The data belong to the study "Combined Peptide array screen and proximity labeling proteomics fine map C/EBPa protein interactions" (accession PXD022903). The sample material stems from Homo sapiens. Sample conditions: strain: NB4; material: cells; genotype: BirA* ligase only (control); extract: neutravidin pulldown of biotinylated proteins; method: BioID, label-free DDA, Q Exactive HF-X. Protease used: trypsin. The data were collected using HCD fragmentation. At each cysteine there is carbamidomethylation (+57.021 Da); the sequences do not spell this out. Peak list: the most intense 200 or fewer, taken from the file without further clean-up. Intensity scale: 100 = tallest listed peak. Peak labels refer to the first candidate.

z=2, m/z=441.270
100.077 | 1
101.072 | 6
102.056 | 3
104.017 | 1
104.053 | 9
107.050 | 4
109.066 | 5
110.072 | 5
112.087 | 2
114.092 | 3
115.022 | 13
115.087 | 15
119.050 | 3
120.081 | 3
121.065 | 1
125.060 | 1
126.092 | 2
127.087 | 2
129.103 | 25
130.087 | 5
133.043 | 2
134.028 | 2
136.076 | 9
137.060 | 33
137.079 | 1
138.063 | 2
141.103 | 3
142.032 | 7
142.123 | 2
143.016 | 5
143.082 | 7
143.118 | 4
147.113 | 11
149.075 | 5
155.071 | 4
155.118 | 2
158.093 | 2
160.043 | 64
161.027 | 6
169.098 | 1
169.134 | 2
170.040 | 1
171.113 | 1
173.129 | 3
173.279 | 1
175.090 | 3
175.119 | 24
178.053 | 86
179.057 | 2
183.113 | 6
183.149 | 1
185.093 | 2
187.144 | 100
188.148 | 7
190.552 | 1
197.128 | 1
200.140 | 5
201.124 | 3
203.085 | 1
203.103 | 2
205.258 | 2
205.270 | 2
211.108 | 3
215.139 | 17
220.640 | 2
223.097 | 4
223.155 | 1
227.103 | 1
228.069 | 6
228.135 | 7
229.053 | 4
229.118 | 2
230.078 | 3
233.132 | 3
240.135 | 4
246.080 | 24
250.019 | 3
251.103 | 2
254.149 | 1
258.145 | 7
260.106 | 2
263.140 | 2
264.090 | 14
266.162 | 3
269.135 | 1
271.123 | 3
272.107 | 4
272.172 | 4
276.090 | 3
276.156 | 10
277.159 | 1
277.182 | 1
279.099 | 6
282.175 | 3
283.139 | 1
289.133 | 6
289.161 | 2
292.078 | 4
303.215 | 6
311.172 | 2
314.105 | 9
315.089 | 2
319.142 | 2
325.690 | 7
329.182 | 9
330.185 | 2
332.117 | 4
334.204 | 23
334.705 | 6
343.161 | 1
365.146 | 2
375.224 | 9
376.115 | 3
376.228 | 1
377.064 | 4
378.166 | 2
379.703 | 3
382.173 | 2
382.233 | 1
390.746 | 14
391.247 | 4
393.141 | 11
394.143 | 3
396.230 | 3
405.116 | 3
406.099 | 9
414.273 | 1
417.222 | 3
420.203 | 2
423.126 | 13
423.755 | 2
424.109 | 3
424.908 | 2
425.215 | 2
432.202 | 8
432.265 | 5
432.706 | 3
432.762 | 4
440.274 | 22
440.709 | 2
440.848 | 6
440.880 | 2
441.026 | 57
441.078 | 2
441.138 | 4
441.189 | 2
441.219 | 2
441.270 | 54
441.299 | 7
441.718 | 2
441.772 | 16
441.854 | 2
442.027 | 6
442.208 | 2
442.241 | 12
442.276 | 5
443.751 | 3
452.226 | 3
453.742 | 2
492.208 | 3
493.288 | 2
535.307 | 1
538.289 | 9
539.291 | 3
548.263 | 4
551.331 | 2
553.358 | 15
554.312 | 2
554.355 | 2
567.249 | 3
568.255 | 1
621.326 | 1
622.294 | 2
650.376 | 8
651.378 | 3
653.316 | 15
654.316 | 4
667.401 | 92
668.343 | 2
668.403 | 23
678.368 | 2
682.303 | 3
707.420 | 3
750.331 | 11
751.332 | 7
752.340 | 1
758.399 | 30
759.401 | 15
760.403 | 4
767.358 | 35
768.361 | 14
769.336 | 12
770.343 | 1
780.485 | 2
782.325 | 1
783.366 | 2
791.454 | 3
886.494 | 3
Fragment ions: 175.12 y1 +R, 303.22 y2 +K, 553.36 y4 +IH, 277.18 y4(2+), 667.40 y5 +N, 334.20 y5(2+), 780.49 y6 +I, 390.75 y6(2+), 215.14 b2 +TI, 329.18 b3 +N, 707.42 b6 +IHK, 158.09 y1-NH3, 650.38 y5-NH3, 325.69 y5-NH3(2+), 382.23 y6-NH3(2+), 197.13 b2-H2O, 311.17 b3-H2O, 187.14 a2, 432.27 prec-H2O(2+), 441.27 prec(2+), 493.29 internal-NIHK, 110.07 imm H, 112.09 imm R-NH3, 188.15 a2 13C, 330.19 b3 13C, 334.71 y5(2+) 13C, 391.25 y6(2+) 13C, 441.77 prec(2+) 13C, 651.38 y5-NH3 13C, 668.40 y5 13C
ID: TINIHKR
Confidence: fairly confident, 90%
Mods: none
Share of listed intensity explained: 31%
Cleavages seen: 5 of 6
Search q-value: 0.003
Observed mass: 880.525 Da